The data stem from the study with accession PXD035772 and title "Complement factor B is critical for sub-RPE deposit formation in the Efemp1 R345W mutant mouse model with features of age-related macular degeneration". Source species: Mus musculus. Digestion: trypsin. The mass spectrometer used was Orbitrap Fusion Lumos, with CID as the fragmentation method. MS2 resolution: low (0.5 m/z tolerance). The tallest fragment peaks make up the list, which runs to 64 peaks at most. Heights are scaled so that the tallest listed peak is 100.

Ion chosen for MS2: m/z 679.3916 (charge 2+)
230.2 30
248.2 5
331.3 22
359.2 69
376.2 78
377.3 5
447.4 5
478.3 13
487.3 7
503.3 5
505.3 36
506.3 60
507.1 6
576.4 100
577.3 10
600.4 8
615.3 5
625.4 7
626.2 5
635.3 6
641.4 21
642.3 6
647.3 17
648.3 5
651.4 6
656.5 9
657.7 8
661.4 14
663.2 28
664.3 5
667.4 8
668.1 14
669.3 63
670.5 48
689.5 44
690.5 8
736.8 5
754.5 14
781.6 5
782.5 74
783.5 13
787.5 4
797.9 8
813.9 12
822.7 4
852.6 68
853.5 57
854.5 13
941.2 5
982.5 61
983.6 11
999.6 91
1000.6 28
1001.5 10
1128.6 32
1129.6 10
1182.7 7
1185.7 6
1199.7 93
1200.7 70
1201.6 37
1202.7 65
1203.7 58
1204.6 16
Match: (+229.16)-EFYIAEK(+229.16)
Match probability: 99%
Other possibilities: -
Modifications: a TMT 6/10/11-plex tag on the N-terminus and a TMT 6/10/11-plex tag on K7
Molecular formula: C59[13C]8H102N10[15N]2O17
Theoretical neutral mass: 1356.7695 Da
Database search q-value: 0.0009
Source protein: Lipocalin 11 (Lcn11, A2BHR2)
Position in protein: 86-92
Taxon: Mus musculus
Precursor neutral mass: 1356.769 Da
Peak labels:
ion	m/z
y3	576.4
y6	999.6
y1	376.2
b4	782.5
b1	359.2
y5	852.6
b3	669.3
b6	982.5
b2	506.3
y4	689.5
y2	505.3
y6 M+1	1000.6
a1	331.3
a3	641.4
a4	754.5
a2	478.3
b4 M+1	783.5
b6 M+1	983.6
y3 M+1	577.3
y4 M+1	690.5
y2-H2O	487.3
b3-H2O	651.4
y1 M+1	377.3